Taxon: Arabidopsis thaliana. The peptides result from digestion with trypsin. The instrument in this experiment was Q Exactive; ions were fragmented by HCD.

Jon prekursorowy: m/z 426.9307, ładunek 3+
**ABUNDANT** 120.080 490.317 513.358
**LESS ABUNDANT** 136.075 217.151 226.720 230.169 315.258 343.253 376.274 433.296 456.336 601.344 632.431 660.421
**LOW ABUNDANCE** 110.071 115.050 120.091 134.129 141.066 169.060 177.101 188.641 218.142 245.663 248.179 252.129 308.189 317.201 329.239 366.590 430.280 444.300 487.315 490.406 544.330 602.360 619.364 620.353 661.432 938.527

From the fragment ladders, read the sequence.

The precursor is at m/z 426.9307, its charge is 3+, and its neutral mass is 1277.770 Da.

The y ladder begins at 19.018 (water plus a proton) and is read from the C-terminus:
y1 376.274: +357.256 = K(+229.16)
y2 433.296: +57.022 = G
y3 490.317: +57.021 = G
y4 619.364: +129.047 = E
Difference between MH+ and the last y ion: 659.41 = a gap of unknown composition

b ions: N-terminus first, starting mass one proton (1.007):
b1 343.253: +342.246 = L/I with the terminal +229.16
b2 456.336: +113.083 = L/I
b3 513.358: +57.022 = G
b4 660.421: +147.063 = F

The assignment is (tmt)-LLGFEGGK(tmt), and calculation gives its mass as 1277.775 Da. The ladders do not distinguish L from I.

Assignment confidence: almost certain
Matched peaks: int GG 115.050, F immonium 120.080, y1++ 188.641, y2++ 217.151, intact tag 230.169, y3++ 245.663, a1 315.258, b1 343.253, y1 376.274, y2 433.296, b2 456.336, y3 490.317, b3 513.358, y4-H2O 601.344, y4 619.364, a4 632.431, b4 660.421, b4 M+1 661.432